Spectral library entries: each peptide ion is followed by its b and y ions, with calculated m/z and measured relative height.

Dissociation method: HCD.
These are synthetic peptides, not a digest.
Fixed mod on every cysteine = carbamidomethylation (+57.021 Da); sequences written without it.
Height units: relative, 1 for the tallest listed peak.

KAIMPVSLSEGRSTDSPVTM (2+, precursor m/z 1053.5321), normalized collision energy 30
200.139  0.105 = b2
251.106  0.145 = y2
313.223  0.255 = b3
444.264  1.000 = b4
447.227  0.166 = y4
534.259  0.127 = y5
541.317  0.047 = b5
640.385  0.140 = b6
786.906  0.247 = b15^2+
830.422  0.124 = b16^2+
831.904  0.074 = y16^2+
878.949  0.086 = b17^2+
897.424  0.097 = y17^2+
928.483  0.333 = b18^2+
979.007  0.260 = b19^2+
989.485  0.218 = y19^2+
1050.488  0.177 = y10
1266.563  0.230 = y12
1379.647  0.070 = y13
1466.679  0.136 = y14
1662.800  0.101 = y16

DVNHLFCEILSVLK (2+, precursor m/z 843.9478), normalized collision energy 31
147.113  1.000 = y1
260.197  0.926 = y2
466.204  0.449 = b4
481.273  0.301 = y8^2+
508.219  0.224 = b8^2+
579.289  0.350 = b5
679.879  0.250 = y11^2+
726.357  0.255 = b6
961.539  0.315 = y8
1108.607  0.706 = y9
1128.514  0.488 = b9
1221.691  0.248 = y10
1328.630  0.305 = b11

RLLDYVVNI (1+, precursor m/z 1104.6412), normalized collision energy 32
383.277  0.077 = b3
498.303  1.000 = b4
661.367  0.027 = b5
760.435  0.047 = b6
859.504  0.097 = b7
973.547  0.091 = b8

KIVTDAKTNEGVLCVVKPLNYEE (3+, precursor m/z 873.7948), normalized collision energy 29
148.060  0.652 = y1
242.186  0.385 = b2
277.103  0.239 = y2
341.255  0.454 = b3
440.166  0.161 = y3
442.302  0.132 = b4
550.801  0.073 = b10^2+
554.209  0.097 = y4
557.329  0.340 = b5
579.312  0.160 = b11^2+
628.366  0.433 = b6
628.846  0.642 = b12^2+
685.388  0.476 = b13^2+
756.461  0.139 = b7
764.346  1.000 = y6
765.403  0.483 = b14^2+
814.937  0.411 = b15^2+
857.509  0.089 = b8
864.472  0.494 = b16^2+
892.441  0.694 = y7
928.519  0.149 = b17^2+
971.552  0.098 = b9
991.509  0.530 = y8
996.509  0.105 = y17^2+
1032.027  0.111 = y18^2+
1033.588  0.122 = b19^2+
1090.578  0.535 = y9
1090.609  0.535 = b20^2+
1100.595  0.176 = b10
1140.065  0.136 = y20^2+
1157.616  0.146 = b11
1172.141  0.102 = b21^2+
1189.599  0.326 = y21^2+
1236.662  0.082 = b22^2+
1246.141  0.135 = y22^2+
1250.609  0.432 = y10
1256.684  0.287 = b12
1363.693  0.200 = y11
1369.769  0.074 = b13

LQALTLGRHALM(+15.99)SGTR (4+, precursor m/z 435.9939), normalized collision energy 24
175.119  0.027 = y1
242.150  0.231 = b2
284.131  0.027 = y5^2+
313.187  0.044 = b3
333.188  0.032 = y3
340.673  0.021 = y6^2+
354.545  0.022 = b10^3+
392.240  0.026 = b11^3+
405.552  0.038 = y11^3+
420.220  0.139 = y4
439.235  0.178 = y12^3+
441.252  0.029 = b12^3+
476.930  0.143 = y13^3+
495.796  0.023 = b9^2+
500.609  1.000 = y14^3+
527.319  0.026 = b5
531.314  0.075 = b10^2+
543.295  0.262 = y15^3+
551.283  0.210 = y10^2+
567.255  0.110 = y5
607.825  0.159 = y11^2+
658.349  0.367 = y12^2+
661.374  0.020 = b12^2+
680.340  0.029 = y6
714.891  0.085 = y13^2+
750.409  0.023 = y14^2+
751.377  0.012 = y7

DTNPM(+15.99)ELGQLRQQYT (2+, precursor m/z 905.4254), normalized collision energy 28
120.066  0.028 = y1
217.082  0.150 = b2
283.129  0.158 = y2
331.125  0.084 = b3
411.187  0.028 = y3
428.178  0.061 = b4
539.246  0.025 = y4
575.213  0.038 = b5
691.840  0.025 = y11^2+
695.347  0.465 = y5
700.335  0.073 = b12^2+
704.256  0.083 = b6
740.367  1.000 = y12^2+
764.365  0.025 = b13^2+
797.388  0.035 = y13^2+
808.431  0.347 = y6
817.340  0.116 = b7
936.490  0.162 = y7
993.511  0.975 = y8
1106.595  0.442 = y9
1235.638  0.320 = y10
1271.605  0.048 = b11
1382.673  0.065 = y11
1399.663  0.034 = b12
1479.726  0.169 = y12

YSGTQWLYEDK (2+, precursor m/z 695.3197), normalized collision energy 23
147.113  0.471 = y1
251.103  0.762 = b2
262.140  0.301 = y2
391.182  0.378 = y3
409.172  0.167 = b4
537.230  0.256 = b5
554.246  0.853 = y4
613.788  0.124 = y10^2+
667.330  0.812 = y5
836.394  0.219 = b7
853.409  0.941 = y6
981.468  0.515 = y7
999.457  0.205 = b8
1139.537  1.000 = y9
1226.569  0.542 = y10

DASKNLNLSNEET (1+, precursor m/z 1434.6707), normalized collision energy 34
187.071  0.080 = b2
249.108  0.019 = y2
274.103  0.095 = b3
378.151  0.018 = y3
402.198  0.272 = b4
492.194  0.035 = y4
516.241  0.877 = b5
579.226  0.062 = y5
629.325  1.000 = b6
692.310  0.064 = y6
743.368  0.503 = b7
806.353  0.080 = y7
856.452  0.554 = b8
919.437  0.053 = y8
943.484  0.191 = b9
1033.480  0.027 = y9
1057.527  0.132 = b10
1161.575  0.076 = y10
1186.570  0.149 = b11
1248.607  0.084 = y11
1315.612  0.142 = b12
1319.644  0.042 = y12

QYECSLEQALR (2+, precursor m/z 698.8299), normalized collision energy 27
175.119  0.323 = y1
288.203  0.239 = y2
292.129  0.283 = b2
359.240  0.371 = y3
365.216  0.008 = y6^2+
421.172  0.289 = b3
487.299  0.552 = y4
488.748  0.238 = y8^2+
553.269  0.052 = y9^2+
581.202  0.020 = b4
616.341  0.943 = y5
634.801  0.031 = y10^2+
668.234  0.011 = b5
729.425  0.583 = y6
781.319  0.010 = b6
816.457  1.000 = y7
910.361  0.017 = b7
976.488  0.825 = y8
1038.420  0.009 = b8
1105.531  0.889 = y9
1109.457  0.011 = b9
1222.541  0.007 = b10
1268.594  0.105 = y10

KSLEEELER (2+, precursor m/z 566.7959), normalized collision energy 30
175.119  0.309 = y1
216.134  0.110 = b2
304.162  0.037 = y2
329.218  0.051 = b3
417.246  0.100 = y3
458.261  0.044 = b4
546.288  0.151 = y4
587.304  0.021 = b5
675.331  0.290 = y5
716.346  0.032 = b6
804.373  0.346 = y6
829.430  0.025 = b7
917.457  0.488 = y7
958.473  0.048 = b8
1004.490  1.000 = y8

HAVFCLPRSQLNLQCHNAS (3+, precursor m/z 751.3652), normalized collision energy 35
177.087  0.016 = y2
209.103  1.000 = b2
308.172  0.179 = b3
428.189  0.112 = y4
455.240  0.051 = b4
588.219  0.028 = y5
598.803  0.040 = b10^2+
615.271  0.042 = b5
655.345  0.062 = b11^2+
712.367  0.206 = b12^2+
728.355  0.046 = b6
768.909  0.080 = b13^2+
825.408  0.020 = b7
832.938  0.081 = b14^2+
912.953  0.029 = b15^2+
981.483  0.019 = b16^2+
981.509  0.019 = b8
1022.496  0.026 = y17^2+

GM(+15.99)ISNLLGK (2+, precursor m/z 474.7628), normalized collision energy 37
147.113  0.258 = y1
204.134  0.971 = y2
205.064  1.000 = b2
317.218  0.622 = y3
318.148  0.040 = b3
405.180  0.016 = b4
430.302  0.170 = y4
519.223  0.012 = b5
544.345  0.136 = y5
631.377  0.652 = y6
744.461  0.409 = y7

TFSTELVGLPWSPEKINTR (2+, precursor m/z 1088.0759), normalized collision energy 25
175.119  0.224 = y1
390.210  0.024 = y3
503.294  0.032 = y4
631.389  0.041 = y5
679.330  0.051 = b6
699.380  0.052 = y12^2+
748.915  0.037 = y13^2+
778.398  0.076 = b7
805.457  0.034 = y14^2+
835.420  0.089 = b8
857.484  0.115 = y7
920.502  0.028 = y16^2+
944.516  0.081 = y8
948.504  0.134 = b9
964.018  0.049 = y17^2+
1130.595  0.052 = y9
1227.648  1.000 = y10
1340.732  0.062 = y11
1397.754  0.385 = y12
1496.822  0.114 = y13
1609.906  0.046 = y14